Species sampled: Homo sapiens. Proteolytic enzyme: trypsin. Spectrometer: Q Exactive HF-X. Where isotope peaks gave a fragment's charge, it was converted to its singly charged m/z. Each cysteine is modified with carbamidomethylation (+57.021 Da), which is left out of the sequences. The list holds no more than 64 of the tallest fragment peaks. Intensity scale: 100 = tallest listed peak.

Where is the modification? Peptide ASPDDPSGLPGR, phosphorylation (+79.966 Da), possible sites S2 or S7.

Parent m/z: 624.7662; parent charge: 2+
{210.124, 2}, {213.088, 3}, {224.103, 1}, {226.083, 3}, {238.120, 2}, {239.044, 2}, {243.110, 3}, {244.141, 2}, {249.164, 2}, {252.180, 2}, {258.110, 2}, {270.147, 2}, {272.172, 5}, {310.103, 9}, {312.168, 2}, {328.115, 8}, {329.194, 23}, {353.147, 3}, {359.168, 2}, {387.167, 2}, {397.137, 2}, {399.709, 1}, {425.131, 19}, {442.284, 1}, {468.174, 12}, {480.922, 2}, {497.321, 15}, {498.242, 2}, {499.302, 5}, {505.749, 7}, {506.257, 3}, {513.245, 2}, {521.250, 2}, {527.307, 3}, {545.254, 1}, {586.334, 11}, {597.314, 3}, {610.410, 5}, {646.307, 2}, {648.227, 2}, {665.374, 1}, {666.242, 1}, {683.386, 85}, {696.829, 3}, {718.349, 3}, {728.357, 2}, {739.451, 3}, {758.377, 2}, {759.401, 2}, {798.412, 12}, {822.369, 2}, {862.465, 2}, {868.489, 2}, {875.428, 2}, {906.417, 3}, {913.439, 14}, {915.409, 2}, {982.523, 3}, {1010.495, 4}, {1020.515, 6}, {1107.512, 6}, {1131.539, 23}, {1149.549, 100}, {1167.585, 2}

Fits S2, not S7: y7 at 683.386, y8 at 798.412 and y9 at 913.439. AS(ph)PDDPSGLPGR, modified at S2.

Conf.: 99%
What each peak is:
ion	m/z
y7	683.39
y3	329.19
y9	913.44
y8	798.41
b5-H3PO4	468.17
y6	586.33
int. PDD	328.12
y10^2+	505.75
y5	499.30
y10	1010.50
b4-H3PO4	353.15
int. PD	213.09
b9-H3PO4	822.37
y3-NH3	312.17
b2	239.04
b3-H3PO4	238.12
y4	442.28
y8^2+	399.71
y7-H2O	665.37